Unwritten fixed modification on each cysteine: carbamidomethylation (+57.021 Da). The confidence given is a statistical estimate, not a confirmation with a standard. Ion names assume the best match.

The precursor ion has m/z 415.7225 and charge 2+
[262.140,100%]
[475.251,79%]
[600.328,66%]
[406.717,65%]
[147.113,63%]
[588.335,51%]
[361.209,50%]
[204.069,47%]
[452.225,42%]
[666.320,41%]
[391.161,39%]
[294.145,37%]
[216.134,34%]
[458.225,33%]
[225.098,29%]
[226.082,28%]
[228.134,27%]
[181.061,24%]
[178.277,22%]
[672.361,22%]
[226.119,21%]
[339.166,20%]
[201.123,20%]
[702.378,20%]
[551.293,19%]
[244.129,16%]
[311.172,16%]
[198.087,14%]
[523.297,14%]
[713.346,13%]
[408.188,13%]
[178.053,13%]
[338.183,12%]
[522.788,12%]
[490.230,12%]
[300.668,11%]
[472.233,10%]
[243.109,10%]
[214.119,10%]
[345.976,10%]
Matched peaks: 147.11 is y1 +K; 262.14 is y2 +D; 361.21 is y3 +V; 475.25 is y4 +N; 588.34 is y5 +L; 702.38 is y6 +N; 243.11 is b2 +QN; 244.13 is y2-H2O; 458.23 is y4-NH3; 225.10 is b2-H2O; 226.08 is b2-NH3; 338.18 is b3-H2O; 339.17 is b3-NH3; 452.23 is b4-H2O; 551.29 is b5-H2O; 666.32 is b6-H2O; 406.72 is precursor-H2O^2; 214.12 is NV internal; 228.13 is NL internal
Assignment: QNLNVDK
Match probability: 99%
Alternative assignments: none
PTMs: none
Formula: C34H59N11O13
Calculated mass: 829.4294 Da
Precursor error: +1.3 ppm
Share of listed intensity explained: 60%
Bond coverage: 6 of 6
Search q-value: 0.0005
Taxon: Homo sapiens
Neutral mass: 829.430 Da
Residues whose order the peaks leave open: none

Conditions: The study's record names Homo sapiens and Mus musculus. Conditions of this sample: genotype: JMJD5 wild type. Enzyme used for proteolysis: trypsin. The instrument in this experiment was Orbitrap Fusion Lumos; ions were fragmented by HCD.